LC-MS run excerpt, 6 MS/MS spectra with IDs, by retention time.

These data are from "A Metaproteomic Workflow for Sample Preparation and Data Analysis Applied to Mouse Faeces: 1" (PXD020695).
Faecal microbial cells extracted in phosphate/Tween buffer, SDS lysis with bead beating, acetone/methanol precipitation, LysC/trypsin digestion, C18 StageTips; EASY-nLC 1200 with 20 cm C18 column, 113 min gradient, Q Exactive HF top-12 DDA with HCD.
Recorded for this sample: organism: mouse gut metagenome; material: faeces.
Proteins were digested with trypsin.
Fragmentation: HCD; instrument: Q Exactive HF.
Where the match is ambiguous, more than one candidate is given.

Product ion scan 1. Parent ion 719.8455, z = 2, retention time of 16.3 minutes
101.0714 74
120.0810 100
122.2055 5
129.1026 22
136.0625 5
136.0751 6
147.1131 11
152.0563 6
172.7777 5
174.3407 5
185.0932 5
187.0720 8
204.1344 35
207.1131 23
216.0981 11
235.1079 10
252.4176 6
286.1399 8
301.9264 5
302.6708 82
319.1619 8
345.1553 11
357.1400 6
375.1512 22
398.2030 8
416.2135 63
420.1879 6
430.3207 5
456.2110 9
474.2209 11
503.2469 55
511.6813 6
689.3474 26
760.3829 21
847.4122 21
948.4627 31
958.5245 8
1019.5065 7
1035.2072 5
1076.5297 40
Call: FSQGATSASVSPDGK
Confidence: 99%
Alternative assignments: -
Molecular formula: C60H95N17O24; Precursor error: +2.0 ppm; Order not fixed by the main ion series: F1-S2, S9-V10
Assignments: y1 at 147.11; y2 at 204.13; y3 at 319.16; y4 at 416.21; y5 at 503.25; y7 at 689.35; y8 at 760.38; y9 at 847.41; y10 at 948.46; y11 at 1019.51; y12 at 1076.53; b2 at 235.11; b4 at 420.19; y1-H2O at 129.10; y4-H2O at 398.20; b3-H2O at 345.16; a2 at 207.11; int. SP at 185.09; int. SQ at 216.10; int. SPDG at 357.14; imm. Q at 101.07; imm. F at 120.08

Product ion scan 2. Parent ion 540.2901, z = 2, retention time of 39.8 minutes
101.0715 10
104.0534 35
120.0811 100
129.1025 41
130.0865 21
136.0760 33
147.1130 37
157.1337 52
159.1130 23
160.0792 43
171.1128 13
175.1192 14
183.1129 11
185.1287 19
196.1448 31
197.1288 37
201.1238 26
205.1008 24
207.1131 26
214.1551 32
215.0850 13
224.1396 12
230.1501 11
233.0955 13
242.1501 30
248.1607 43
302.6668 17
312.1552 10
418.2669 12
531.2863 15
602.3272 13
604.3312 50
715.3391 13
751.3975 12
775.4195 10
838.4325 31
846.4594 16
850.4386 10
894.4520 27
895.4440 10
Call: QLSFGEAVTK
Confidence: 95%
Alternative assignments: -
Molecular formula: C48H78N12O16; Precursor error: -0.2 ppm; Order not fixed by the main ion series: Q1-L2, G5-E6, A7-V8
Assignments: y1 at 147.11; y2 at 248.16; y4 at 418.27; y6 at 604.33; y6²⁺ at 302.67; y7 at 751.40; y8 at 838.43; b2 at 242.15; y1-H2O at 129.10; y1-NH3 at 130.09; y2-H2O at 230.15; b2-H2O at 224.14; b3-NH3 at 312.16; b7-H2O at 715.34; a1 at 101.07; a2 at 214.16; parent-H2O²⁺ at 531.29; int. AV at 171.11; int. LS-H2O at 183.11; int. LS at 201.12; imm. F at 120.08

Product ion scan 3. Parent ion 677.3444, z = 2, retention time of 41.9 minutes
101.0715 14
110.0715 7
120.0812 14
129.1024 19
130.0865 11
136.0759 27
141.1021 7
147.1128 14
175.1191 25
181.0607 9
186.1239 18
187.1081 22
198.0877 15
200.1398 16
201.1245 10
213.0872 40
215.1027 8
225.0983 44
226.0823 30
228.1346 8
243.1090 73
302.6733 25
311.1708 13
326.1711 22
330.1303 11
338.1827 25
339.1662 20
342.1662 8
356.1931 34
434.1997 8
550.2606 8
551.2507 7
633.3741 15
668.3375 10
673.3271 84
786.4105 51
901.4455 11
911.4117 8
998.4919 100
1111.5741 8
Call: QNLPDLPAASGDR
Confidence: 99%
Alternative assignments: -
Molecular formula: C56H92N18O21; Precursor error: +4.3 ppm; Order not fixed by the main ion series: Q1-N2, P7-A9, S10-D12
Assignments: y1 at 175.12; y4 at 434.20; y7 at 673.33; y8 at 786.41; y9 at 901.45; y10 at 998.49; y11 at 1111.57; b2 at 243.11; b3 at 356.19; b2-H2O at 225.10; b2-NH3 at 226.08; b3-H2O at 338.18; b3-NH3 at 339.17; b5-H2O at 550.26; b5-NH3 at 551.25; a1 at 101.07; parent-H2O²⁺ at 668.34; int. NL-CO at 200.14; int. PD at 213.09; int. NL at 228.13; int. LPD at 326.17

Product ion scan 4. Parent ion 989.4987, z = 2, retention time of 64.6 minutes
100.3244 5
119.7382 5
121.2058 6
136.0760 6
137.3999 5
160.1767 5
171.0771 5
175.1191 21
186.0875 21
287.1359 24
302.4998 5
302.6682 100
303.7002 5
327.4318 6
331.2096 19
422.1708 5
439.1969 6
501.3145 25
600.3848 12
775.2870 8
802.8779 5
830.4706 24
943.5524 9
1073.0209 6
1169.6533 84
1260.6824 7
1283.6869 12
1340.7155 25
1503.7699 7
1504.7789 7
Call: ANTSTYGNPEITEVGIGVR
Confidence: 99%
Alternative assignments: -
Molecular formula: C84H136N24O31; Precursor error: +1.3 ppm; Order not fixed by the main ion series: A1-N2, S4-T5, P9-E10, T12-E13, G15-I16, G17-V18
Assignments: y1 at 175.12; y3 at 331.21; y5 at 501.31; y6 at 600.38; y8 at 830.47; y9 at 943.55; y11 at 1169.65; y12 at 1283.69; y13 at 1340.72; y14 at 1503.77; b2 at 186.09; b3 at 287.14; imm. Y at 136.08; y14 M+1 at 1504.78

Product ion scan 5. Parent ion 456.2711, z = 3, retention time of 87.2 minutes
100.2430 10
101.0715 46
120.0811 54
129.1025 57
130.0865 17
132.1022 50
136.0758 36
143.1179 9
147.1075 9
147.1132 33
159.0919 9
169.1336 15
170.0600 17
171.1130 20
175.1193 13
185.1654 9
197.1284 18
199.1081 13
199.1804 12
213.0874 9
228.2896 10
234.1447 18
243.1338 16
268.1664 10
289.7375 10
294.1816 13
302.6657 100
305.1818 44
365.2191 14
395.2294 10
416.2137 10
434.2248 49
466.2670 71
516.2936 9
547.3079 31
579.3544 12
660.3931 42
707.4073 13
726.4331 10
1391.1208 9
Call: TPPVAIQLLEASK
Confidence: 99%
Alternative assignments: -
Molecular formula: C62H107N15O19; Precursor error: +3.4 ppm; Order not fixed by the main ion series: T1-P2, P3-V4
Assignments: y1 at 147.11; y2 at 234.14; y3 at 305.18; y4 at 434.22; y5 at 547.31; y6 at 660.39; b2 at 199.11; b4 at 395.23; b5 at 466.27; b6 at 579.35; b7 at 707.41; y1-H2O at 129.10; y1-NH3 at 130.09; y4-H2O at 416.21; a2 at 171.11; a3 at 268.17; int. PV-CO at 169.13; int. PV at 197.13; int. LE at 243.13; int. PPV at 294.18; int. PPVA at 365.22; imm. Q at 101.07

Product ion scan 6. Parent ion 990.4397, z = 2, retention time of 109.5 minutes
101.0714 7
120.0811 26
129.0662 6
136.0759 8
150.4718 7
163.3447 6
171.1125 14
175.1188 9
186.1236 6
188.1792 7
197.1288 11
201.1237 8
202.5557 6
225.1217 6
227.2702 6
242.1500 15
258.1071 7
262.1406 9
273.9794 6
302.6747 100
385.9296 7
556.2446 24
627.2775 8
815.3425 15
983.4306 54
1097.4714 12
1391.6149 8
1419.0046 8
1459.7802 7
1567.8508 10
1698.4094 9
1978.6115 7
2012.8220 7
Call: LGAESMFFNPAGMAYMDK
Confidence: 99%
Alternative assignments: -
Molecular formula: C88H130N20O26S3; Precursor error: +1.1 ppm; Order not fixed by the main ion series: L1-G2, E4-M6, P10-A11, G12-M13, Y15-M16, D17-K18
Assignments: y2 at 262.14; y4 at 556.24; y5 at 627.28; y7 at 815.34; y9 at 983.43; y10 at 1097.47; y12 at 1391.61; b2 at 171.11; b3 at 242.15; int. GA-CO at 101.07; int. GA at 129.07; int. GAE at 258.11; imm. F at 120.08; imm. Y at 136.08